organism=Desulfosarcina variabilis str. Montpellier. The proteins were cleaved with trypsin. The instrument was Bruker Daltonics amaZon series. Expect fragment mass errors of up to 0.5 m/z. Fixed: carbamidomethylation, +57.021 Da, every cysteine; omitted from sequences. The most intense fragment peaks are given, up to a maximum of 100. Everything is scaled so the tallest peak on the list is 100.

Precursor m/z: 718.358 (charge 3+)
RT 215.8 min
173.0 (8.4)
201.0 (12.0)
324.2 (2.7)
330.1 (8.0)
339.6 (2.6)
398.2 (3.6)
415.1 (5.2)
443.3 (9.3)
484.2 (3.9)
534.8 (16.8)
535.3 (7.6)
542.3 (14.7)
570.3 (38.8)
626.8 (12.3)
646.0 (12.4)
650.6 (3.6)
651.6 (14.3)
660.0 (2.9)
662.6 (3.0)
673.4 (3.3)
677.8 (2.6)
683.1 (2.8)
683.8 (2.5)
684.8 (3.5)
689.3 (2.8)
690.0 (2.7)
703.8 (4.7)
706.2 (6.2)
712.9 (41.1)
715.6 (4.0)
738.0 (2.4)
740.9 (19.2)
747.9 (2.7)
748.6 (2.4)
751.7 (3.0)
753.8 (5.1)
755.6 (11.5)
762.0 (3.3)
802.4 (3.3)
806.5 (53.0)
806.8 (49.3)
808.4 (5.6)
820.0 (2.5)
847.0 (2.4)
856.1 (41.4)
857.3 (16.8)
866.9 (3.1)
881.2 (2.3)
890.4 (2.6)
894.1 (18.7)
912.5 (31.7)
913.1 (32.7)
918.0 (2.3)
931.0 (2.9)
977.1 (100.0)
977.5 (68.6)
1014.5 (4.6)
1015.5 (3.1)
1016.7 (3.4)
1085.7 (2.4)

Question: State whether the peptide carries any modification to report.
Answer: The answer is no.

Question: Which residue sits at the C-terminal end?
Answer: Lysine, K.

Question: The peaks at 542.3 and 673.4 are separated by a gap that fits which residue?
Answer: Observed difference: 131.1. Matching residue: methionine (M). Residue mass: 131.0.

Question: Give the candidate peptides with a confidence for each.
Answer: SLEIVMDLLATMREDCEK (almost certain)

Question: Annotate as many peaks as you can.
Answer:
| m/z | ion |
|---|---|
| 484.2 | y7²⁺ |
| 570.3 | y9²⁺ |
| 626.8 | y10²⁺ |
| 740.9 | y12²⁺ |
| 806.5 | y13²⁺ |
| 856.1 | y14²⁺ |
| 912.5 | y15²⁺ |
| 977.1 | y16²⁺ |
| 201.0 | b2 |
| 330.1 | b3 |
| 443.3 | b4 |
| 542.3 | b5 |
| 673.4 | b6 |
| 1014.5 | b9 |
| 1085.7 | b10 |
| 173.0 | a2 |
| 534.8 | y8²⁺ or b10-H2O²⁺ |
| 1015.5 | b9 M+1 |

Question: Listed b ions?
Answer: b2, b3, b4, b5, b6, b9 and b10.

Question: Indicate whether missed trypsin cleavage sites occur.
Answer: Yes, 1; the enzyme did not cut after R13.

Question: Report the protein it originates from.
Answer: AprA (aprA, A6YCU7), residues 560 to 577.

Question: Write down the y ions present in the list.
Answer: y7, y9, y10, y12, y13, y14, y15 and y16.